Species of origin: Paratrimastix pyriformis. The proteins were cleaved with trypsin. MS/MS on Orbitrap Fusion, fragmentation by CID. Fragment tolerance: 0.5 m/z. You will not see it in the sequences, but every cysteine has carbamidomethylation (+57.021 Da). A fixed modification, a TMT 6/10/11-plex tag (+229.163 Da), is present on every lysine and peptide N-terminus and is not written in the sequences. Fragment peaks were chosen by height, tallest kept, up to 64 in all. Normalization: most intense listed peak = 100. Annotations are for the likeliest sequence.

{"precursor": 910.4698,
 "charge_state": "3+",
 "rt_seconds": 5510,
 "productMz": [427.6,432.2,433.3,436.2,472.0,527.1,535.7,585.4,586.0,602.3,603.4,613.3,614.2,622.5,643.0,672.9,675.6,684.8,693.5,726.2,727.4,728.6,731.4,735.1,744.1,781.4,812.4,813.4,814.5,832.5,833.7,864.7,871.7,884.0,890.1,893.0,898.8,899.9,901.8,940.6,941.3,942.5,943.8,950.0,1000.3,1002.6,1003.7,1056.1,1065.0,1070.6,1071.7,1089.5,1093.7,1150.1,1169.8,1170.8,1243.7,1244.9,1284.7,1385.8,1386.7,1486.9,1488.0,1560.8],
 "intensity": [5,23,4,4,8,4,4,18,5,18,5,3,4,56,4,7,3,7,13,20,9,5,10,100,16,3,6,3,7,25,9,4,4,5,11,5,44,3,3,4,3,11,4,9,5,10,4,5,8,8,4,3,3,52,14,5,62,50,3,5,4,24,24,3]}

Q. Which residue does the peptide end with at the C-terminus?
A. Arginine, symbol R.

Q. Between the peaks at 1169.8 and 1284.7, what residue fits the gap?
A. The peaks are 114.9 apart, matching aspartate (D) with residue mass 115.0.

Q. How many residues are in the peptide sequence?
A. It contains 24 residues.

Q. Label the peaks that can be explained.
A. 432.2 -> y3 +QER, 602.3 -> y5 +GI, 731.4 -> y6 +E, 832.5 -> y7 +T, 1002.6 -> y9 +GI, 1089.5 -> y10 +S, 1243.7 -> y12 +PG, 622.5 -> y12 2+, 672.9 -> y13 2+ +T, 1560.8 -> y15 +DT, 727.4 -> b4, 814.5 -> b5 +S, 942.5 -> b7 +GA, 1070.6 -> b8 +Q, 1169.8 -> b9 +V, 1284.7 -> b10 +D, 1385.8 -> b11 +T, 693.5 -> b11 2+, 1486.9 -> b12 +T, 744.1 -> b12 2+, 864.7 -> b15 2+ +PGS, 893.0 -> b16 2+ +G, 735.1 -> b12-H2O 2+, 884.0 -> b16-H2O 2+, 940.6 -> b17-H2O 2+, 585.4 -> y5-NH3 or b9 2+, 433.3 -> y3 M+1, 603.4 -> y5 M+1, 728.6 -> b4 M+1, 1003.7 -> y9 M+1, 1170.8 -> b9 M+1, 1244.9 -> y12 M+1, 1386.7 -> b11 M+1, 1488.0 -> b12 M+1

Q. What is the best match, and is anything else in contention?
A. {"QQQLSGAQVDTTPGSGITEGIQER": "almost certain, 99%"}

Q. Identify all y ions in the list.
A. y3, y5, y6, y7, y9, y10, y12, y13 and y15.

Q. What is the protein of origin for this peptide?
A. Peroxisomal assembly protein PEX3 (PAPYR_5495, A0ABQ8UHP2), residues 140 to 163.

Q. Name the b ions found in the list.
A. b4, b5, b7, b8, b9, b10, b11, b12, b15 and b16.